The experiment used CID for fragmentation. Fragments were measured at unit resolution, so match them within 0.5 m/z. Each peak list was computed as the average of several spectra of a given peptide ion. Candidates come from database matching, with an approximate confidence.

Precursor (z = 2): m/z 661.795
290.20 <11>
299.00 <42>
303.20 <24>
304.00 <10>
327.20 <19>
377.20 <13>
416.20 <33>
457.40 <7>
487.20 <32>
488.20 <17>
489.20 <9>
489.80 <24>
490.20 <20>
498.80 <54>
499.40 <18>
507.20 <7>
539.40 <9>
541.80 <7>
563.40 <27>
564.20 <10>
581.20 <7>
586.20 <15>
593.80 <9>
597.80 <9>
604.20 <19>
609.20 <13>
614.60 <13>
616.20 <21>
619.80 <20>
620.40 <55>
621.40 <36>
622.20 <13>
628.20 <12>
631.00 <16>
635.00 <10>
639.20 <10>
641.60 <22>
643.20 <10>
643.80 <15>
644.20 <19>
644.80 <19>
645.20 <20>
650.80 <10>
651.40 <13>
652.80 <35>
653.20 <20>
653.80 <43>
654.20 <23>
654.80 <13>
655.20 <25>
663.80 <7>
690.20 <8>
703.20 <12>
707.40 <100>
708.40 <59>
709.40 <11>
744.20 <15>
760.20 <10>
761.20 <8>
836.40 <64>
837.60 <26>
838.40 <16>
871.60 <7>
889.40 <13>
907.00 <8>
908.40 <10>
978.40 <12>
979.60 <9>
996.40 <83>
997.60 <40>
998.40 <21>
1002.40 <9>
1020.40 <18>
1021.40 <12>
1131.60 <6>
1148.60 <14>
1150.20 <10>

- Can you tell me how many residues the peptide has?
  The peptide is 10 residues long.

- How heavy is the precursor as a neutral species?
  1321.575 Da [(m/z − 1.00728) × 2].

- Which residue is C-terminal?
  Arginine, written R.

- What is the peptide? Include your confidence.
  * YYC[Carbamidomethyl]ESGFIQR, 99%

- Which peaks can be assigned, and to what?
  303.20 y2+, 327.20 b2+, 416.20 y3+, 487.20 b3+, 498.80 y8++, 563.40 y4+, 616.20 b4+, 620.40 y5+, 652.80 precursor-H2O++, 703.20 b5+, 707.40 y6+, 708.40 y6+ M+1, 760.20 b6+, 836.40 y7+, 837.60 y7+ M+1, 889.40 b7-H2O+, 996.40 y8+, 997.60 y8+ M+1, 1002.40 b8-H2O+, 1020.40 b8+, 1021.40 b8+ M+1, 1131.60 b9-NH3+, 1148.60 b9+

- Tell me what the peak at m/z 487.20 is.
  That peak, m/z 487.20, is b3+: the first 3 residues (YYC), charge 1+.

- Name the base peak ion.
  It is y6+ at m/z 707.40: the last 6 residues (SGFIQR), charge 1+.

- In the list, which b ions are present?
  b2, b3, b4, b5, b6, b8 and b9.